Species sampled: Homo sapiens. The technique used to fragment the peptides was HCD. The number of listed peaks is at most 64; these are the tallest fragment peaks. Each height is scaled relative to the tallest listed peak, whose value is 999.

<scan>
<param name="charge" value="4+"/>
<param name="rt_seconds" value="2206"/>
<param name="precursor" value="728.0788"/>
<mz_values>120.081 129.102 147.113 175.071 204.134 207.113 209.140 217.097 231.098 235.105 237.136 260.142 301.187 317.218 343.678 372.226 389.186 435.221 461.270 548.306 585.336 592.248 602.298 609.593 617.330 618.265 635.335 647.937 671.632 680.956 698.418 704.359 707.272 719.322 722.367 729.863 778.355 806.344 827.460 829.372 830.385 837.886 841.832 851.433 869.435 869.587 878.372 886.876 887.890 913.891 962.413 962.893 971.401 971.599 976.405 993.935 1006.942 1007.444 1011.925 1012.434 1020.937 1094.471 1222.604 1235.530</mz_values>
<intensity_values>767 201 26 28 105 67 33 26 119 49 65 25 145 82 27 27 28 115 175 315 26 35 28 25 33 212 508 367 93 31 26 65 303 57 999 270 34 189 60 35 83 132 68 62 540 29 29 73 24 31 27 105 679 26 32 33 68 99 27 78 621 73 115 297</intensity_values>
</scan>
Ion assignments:
y8 722.367
immonium F 120.081
b17^2 971.401
b18^2 1020.937
y9 869.435
y7 635.335
b17^3 647.937
y6 548.306
b10 1235.530
b10^2 618.265
y1-H2O 129.102
y5 461.270
y17^2 837.886
y9^2 435.221
y2 204.134
b17-NH3^2 962.893
y3 317.218
b19^2 1094.471
internal FS-CO 207.113
y8-H2O 704.359
y9-H2O 851.433
internal FS 235.105
y17-NH3^2 829.372
internal PHNGAD 592.248
y7-H2O 617.330
y20-NH3^2 993.935
b18^3 680.956
b16^2 913.891
internal SS 175.071
b3 389.186
b18-H2O^2 1011.925
y1 147.113
internal FS-H2O 217.097
b2 260.142
b16^3 609.593
Interpretation: MKEEMKEDVDPHNGADDVFSSSGSLGK, 0.99
Modifications: none
Chemical formula: C120H189N33O47S2
Monoisotopic mass: 2908.2855 Da
Matched intensity: 75%
Bonds covered: 13 of 26
From protein: MRG/MORF4L-binding protein (MRGBP, Q9NV56)
Position in protein: 126-152
Residues the ladder does not order: M1-K2, E4-D10, P11-D16, G23-S24